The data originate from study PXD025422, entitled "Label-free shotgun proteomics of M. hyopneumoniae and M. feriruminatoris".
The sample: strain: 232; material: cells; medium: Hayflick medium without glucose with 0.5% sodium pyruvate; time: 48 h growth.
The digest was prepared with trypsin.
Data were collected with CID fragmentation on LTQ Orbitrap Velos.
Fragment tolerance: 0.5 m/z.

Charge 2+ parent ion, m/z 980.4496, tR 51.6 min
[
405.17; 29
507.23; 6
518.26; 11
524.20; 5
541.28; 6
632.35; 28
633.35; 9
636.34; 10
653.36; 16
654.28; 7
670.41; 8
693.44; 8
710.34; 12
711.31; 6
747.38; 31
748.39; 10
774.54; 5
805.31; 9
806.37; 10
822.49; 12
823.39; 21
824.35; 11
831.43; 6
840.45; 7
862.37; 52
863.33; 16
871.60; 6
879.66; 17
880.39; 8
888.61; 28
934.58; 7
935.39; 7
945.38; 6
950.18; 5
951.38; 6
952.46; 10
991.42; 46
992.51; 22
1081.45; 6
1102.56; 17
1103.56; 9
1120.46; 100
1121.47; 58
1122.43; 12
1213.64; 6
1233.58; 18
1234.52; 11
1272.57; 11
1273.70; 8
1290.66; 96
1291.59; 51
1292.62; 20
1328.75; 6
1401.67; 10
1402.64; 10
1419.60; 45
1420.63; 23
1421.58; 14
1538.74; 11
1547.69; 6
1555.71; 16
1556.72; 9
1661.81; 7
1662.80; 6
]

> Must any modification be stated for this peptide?
None.

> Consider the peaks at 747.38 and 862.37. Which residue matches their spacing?
Observed 114.99, residue mass 115.03, matched to aspartate (D).

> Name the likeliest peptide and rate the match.
AINNQEGLEEDDNITER
ID confidence: very strong
Other candidates: none found

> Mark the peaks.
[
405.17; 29 y3
507.23; 6 ?
518.26; 11 y4
524.20; 5 b5-NH3
541.28; 6 b5
632.35; 28 y5
633.35; 9 y5 isotope
636.34; 10 ?
653.36; 16 b6-NH3
654.28; 7 b6-NH3 isotope
670.41; 8 b6
693.44; 8 ?
710.34; 12 b7-NH3
711.31; 6 b7-NH3 isotope
747.38; 31 y6
748.39; 10 y6 isotope
774.54; 5 y13++
805.31; 9 ?
806.37; 10 ?
822.49; 12 b8-H2O or y14-H2O++
823.39; 21 b8-NH3
824.35; 11 b8-NH3 isotope
831.43; 6 y14++
840.45; 7 b8
862.37; 52 y7
863.33; 16 y7 isotope
871.60; 6 ?
879.66; 17 ?
880.39; 8 ?
888.61; 28 y15++
934.58; 7 ?
935.39; 7 ?
945.38; 6 ?
950.18; 5 ?
951.38; 6 b9-H2O
952.46; 10 b9-NH3
991.42; 46 y8
992.51; 22 y8 isotope
1081.45; 6 b10-NH3
1102.56; 17 y9-H2O
1103.56; 9 y9-H2O isotope
1120.46; 100 y9
1121.47; 58 y9 isotope
1122.43; 12 ?
1213.64; 6 b11
1233.58; 18 y10
1234.52; 11 y10 isotope
1272.57; 11 y11-H2O
1273.70; 8 y11-H2O isotope
1290.66; 96 y11
1291.59; 51 y11 isotope
1292.62; 20 ?
1328.75; 6 b12
1401.67; 10 y12-H2O
1402.64; 10 y12-NH3
1419.60; 45 y12
1420.63; 23 y12 isotope
1421.58; 14 ?
1538.74; 11 b14-NH3
1547.69; 6 y13
1555.71; 16 b14
1556.72; 9 b14 isotope
1661.81; 7 y14
1662.80; 6 y14 isotope
]

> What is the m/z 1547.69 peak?
m/z 1547.69: y13, the last 13 residues (QEGLEEDDNITER), charge 1+.

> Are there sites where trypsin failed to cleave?
It has none.